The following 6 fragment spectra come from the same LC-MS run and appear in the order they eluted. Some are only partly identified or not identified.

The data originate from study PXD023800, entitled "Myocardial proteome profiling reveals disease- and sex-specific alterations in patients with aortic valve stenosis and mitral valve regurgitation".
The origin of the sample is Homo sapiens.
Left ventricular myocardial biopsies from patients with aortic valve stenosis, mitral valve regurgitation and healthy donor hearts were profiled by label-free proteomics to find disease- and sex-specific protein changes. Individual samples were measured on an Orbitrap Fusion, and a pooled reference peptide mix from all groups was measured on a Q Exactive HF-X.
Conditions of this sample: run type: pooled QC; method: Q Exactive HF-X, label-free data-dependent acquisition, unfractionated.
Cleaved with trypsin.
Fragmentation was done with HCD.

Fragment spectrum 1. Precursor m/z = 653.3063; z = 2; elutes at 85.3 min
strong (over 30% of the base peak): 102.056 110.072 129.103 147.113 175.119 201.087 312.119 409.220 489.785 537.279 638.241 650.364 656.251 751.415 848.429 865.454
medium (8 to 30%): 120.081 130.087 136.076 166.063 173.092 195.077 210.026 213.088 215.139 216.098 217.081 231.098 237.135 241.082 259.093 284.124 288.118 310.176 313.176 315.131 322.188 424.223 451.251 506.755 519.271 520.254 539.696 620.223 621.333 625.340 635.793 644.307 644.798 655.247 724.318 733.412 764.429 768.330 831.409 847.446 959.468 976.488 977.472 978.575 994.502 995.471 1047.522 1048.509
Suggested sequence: EEAE[Dehydrated]NTLQSFR 75% / E[Dehydrated]EAENTLQSFR 5% / EE[Dehydrated]AENTLQSFR 5%
Source protein: Vimentin (VIM, P08670)
Assigned peaks under the best match:
a1: 102.056
immonium F: 120.081
EA-CO internal: 173.092
y1: 175.119
EA internal: 201.087
TL internal: 215.139
NT internal: 216.098
a2: 231.098
b2-H2O: 241.082
b2: 259.093
b3-H2O: 312.119
y2: 322.188
y3: 409.220
y7-H2O++: 424.223
y4-H2O: 519.271
y4-NH3: 520.254
y4: 537.279
b6-H2O: 638.241
precursor-H2O++: 644.307
precursor-NH3++: 644.798
y5: 650.364
b6: 656.251
y6: 751.415
y7-H2O: 847.446
y7-NH3: 848.429
y7: 865.454
y8-NH3: 959.468
y8: 976.488
y9: 1047.522

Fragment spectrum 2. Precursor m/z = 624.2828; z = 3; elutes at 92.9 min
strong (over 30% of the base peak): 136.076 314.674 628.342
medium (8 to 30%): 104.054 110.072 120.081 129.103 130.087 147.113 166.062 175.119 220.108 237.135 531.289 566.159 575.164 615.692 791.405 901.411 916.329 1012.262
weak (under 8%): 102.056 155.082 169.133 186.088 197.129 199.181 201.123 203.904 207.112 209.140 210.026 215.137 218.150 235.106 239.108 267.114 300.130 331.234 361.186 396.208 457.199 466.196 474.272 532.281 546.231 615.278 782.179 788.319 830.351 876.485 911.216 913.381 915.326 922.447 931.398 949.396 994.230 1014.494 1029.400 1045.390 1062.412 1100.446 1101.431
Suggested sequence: ANNVM[Oxidation]SGGTTMYPGIADR 90%
PTMs: oxidation on M5
Formula: C76H123N23O28S2
Explained intensity: 50%
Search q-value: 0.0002
Source protein: Actin, alpha skeletal muscle (ACTA1, P68133)
Assigned peaks:
immonium M: 104.054
immonium Y: 136.076
PG internal: 155.082
y1: 175.119
b2: 186.088
b3: 300.130
y6++: 314.674
y3: 361.186
y7++: 396.208
y4: 474.272
y5: 531.289
b5: 546.231
y6: 628.342
y7: 791.405
b9-H2O: 830.351
y8: 922.447
b10-H2O: 931.398

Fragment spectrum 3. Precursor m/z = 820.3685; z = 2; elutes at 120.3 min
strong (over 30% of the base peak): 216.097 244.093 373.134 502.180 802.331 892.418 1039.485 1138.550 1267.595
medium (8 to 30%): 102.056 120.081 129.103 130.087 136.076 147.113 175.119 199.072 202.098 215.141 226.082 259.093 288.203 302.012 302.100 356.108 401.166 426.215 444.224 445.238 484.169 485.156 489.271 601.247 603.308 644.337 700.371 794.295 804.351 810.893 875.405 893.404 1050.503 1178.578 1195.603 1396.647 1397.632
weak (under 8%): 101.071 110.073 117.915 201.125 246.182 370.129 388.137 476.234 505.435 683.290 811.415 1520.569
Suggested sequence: NEEEVFAW[Dioxidation]NNEVK 90%
PTMs: dioxidation on W8
Formula: C71H102N18O27
Explained intensity: 69%
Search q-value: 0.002
Source protein: Alpha-aminoadipic semialdehyde dehydrogenase (ALDH7A1, P49419)
Assigned peaks:
immonium E: 102.056
immonium F: 120.081
y1-H2O: 129.103
y1-NH3: 130.087
y1: 147.113
a2: 216.097
b2-H2O: 226.082
b2: 244.093
y2: 246.182
EE internal: 259.093
b3-NH3: 356.108
b3: 373.134
EEE internal: 388.137
b4-H2O: 484.169
b4-NH3: 485.156
y4: 489.271
b4: 502.180
b5: 601.247
y5: 603.308
b7-NH3: 802.331
y6-NH3: 804.351
y7: 892.418
y8: 1039.485
y9: 1138.550
y10: 1267.595
y11: 1396.647

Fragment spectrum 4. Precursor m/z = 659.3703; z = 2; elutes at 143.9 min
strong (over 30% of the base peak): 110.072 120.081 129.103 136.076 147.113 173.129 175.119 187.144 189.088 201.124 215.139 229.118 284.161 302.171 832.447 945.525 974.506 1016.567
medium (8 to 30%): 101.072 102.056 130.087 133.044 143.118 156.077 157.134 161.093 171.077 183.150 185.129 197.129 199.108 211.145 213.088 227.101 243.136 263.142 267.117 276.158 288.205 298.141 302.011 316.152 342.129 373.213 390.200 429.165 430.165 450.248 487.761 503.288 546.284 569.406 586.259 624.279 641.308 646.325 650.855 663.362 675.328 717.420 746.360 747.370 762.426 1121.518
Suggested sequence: TSIAIDTIINQ[Deamidated]K 95%
PTMs: deamidation on Q11
Formula: C57H100N14O21
Explained intensity: 33%
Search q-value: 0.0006
Source protein: ATP synthase F(1) complex subunit alpha, mitochondrial (ATP5F1A, P25705)
Assigned peaks:
y1-H2O: 129.103
y1-NH3: 130.087
y1: 147.113
a2: 161.093
b2-H2O: 171.077
b2: 189.088
y2: 276.158
b3-H2O: 284.161
b3: 302.171
b4: 373.213
y3: 390.200
y4: 503.288
precursor-NH3++: 650.855
y6: 717.420
y7: 832.447
y8: 945.525
y9: 1016.567

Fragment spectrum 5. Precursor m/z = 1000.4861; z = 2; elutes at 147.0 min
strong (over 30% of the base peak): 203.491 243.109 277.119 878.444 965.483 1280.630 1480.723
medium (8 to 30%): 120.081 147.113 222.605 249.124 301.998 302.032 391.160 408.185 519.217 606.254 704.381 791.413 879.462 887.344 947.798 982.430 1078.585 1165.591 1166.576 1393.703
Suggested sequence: FENQSLDSISSSSEEVLK selected as M+1 99%
PTMs: none
Formula: C84H135N21O35
Explained intensity: 71%
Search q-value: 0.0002
Source protein: Xin actin-binding repeat-containing protein 2 (XIRP2, A4UGR9)
Assigned peaks:
immonium F: 120.081
y1: 147.113
NQ internal: 243.109
a2: 249.124
b2: 277.119
b3: 391.160
b4: 519.217
b5: 606.254
y6: 704.381
y7: 791.413
y8: 878.444
y9: 965.483
y11: 1165.591
y12: 1280.630
y13: 1393.703
y14: 1480.723

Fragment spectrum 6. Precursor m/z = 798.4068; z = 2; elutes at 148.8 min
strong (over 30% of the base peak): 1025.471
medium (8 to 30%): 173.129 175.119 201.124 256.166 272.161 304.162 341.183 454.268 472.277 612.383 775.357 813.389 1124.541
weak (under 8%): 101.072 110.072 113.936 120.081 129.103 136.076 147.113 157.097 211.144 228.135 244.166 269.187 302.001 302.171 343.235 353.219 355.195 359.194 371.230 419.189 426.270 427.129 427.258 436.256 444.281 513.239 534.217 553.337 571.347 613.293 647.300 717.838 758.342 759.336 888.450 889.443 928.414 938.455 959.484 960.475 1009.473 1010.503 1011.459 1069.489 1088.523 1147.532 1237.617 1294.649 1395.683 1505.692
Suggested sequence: TVTGLVPDAEYQFR 99%
PTMs: none
Formula: C72H110N18O23
Explained intensity: 64%
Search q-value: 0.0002
Source protein: Titin (TTN, Q8WZ42)
Assigned peaks:
immonium Q: 101.072
immonium F: 120.081
immonium Y: 136.076
a2: 173.129
y1: 175.119
b2: 201.124
TGL internal: 272.161
b3: 302.171
b4-H2O: 341.183
b4: 359.194
VTGL internal: 371.230
a5: 444.281
b5-H2O: 454.268
b5: 472.277
y8++: 513.239
b6-H2O: 553.337
b6: 571.347
y6: 813.389
y7: 928.414
y8: 1025.471
y9: 1124.541
y10: 1237.617
y11: 1294.649
y12: 1395.683